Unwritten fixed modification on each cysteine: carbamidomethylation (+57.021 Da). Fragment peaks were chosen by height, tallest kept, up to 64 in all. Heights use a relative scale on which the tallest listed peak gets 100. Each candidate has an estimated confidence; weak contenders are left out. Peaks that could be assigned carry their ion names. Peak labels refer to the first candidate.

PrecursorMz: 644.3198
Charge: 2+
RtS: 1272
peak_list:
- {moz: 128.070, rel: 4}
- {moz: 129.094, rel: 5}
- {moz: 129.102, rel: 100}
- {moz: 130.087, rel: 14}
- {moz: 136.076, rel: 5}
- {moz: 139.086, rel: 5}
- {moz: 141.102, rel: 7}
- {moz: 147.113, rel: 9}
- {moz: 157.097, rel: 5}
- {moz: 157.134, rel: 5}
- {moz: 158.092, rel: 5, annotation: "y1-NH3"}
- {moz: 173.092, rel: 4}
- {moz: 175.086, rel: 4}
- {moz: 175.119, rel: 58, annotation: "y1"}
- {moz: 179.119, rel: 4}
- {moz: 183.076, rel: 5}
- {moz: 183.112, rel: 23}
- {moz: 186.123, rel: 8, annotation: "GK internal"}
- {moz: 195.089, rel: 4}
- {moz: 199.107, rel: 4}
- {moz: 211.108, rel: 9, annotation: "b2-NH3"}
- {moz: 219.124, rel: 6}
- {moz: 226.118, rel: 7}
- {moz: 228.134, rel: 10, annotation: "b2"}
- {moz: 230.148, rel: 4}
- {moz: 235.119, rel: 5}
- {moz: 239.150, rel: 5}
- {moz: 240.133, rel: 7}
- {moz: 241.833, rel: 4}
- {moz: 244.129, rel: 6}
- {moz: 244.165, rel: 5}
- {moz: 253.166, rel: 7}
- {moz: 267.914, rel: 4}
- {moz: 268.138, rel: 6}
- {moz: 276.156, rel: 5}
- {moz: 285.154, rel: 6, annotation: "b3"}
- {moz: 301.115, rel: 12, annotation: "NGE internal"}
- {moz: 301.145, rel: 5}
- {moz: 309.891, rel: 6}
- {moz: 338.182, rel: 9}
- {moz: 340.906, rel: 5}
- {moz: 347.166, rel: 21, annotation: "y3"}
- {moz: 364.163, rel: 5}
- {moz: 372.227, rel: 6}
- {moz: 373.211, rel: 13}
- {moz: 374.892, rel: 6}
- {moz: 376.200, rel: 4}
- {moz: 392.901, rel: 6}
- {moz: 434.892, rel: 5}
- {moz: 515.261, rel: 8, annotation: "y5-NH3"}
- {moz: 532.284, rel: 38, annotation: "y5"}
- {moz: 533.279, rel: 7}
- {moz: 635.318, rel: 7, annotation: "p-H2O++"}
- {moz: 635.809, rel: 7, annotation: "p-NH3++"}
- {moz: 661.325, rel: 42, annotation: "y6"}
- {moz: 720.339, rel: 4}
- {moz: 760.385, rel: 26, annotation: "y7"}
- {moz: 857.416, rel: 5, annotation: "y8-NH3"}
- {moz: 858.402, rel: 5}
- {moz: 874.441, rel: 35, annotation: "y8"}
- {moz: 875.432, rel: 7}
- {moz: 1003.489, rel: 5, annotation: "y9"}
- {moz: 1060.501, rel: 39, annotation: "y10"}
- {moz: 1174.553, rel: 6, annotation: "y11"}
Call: LNGENVEGKGDR
Confidence in the match: almost certain
Formula: C51H86N18O21
Share of listed intensity explained: 48%
Backbone bonds with an ion: 9 of 11
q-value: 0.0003
Species: Treponema denticola
Neutral mass: 1286.625 Da

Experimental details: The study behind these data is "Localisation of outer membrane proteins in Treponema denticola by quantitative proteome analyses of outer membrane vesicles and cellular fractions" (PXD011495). The sample comes from Treponema denticola ATCC 35405. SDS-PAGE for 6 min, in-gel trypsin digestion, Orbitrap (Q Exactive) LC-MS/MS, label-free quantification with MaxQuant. Sample details: strain: ATCC 35405. Enzymatic digestion was performed using trypsin. Spectra were acquired by HCD fragmentation; the instrument was Q Exactive.